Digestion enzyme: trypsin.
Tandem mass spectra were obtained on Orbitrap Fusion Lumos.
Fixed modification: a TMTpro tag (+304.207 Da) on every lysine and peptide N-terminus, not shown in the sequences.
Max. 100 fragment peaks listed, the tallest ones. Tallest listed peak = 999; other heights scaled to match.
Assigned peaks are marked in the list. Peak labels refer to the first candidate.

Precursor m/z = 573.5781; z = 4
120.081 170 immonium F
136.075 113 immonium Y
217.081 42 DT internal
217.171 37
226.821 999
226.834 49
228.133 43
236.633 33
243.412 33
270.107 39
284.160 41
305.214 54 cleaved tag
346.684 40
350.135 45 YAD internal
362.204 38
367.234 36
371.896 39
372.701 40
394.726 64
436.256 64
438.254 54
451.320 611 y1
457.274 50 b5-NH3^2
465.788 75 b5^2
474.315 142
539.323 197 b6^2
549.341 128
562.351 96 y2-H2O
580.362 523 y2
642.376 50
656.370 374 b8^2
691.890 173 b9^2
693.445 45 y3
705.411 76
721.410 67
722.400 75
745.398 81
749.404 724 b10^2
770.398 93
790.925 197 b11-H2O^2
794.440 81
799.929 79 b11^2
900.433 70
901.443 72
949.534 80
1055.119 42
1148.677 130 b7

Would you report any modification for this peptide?
None.

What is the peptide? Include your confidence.
RVEQLFAYADTIEK, almost certain, 99%

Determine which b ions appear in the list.
b5, b6, b7, b8, b9, b10 and b11.

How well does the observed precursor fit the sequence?
Theoretical m/z = 573.5777, thus error = +0.6 ppm.

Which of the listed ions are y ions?
y1, y2 and y3.

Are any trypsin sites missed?
1 in total, after R1.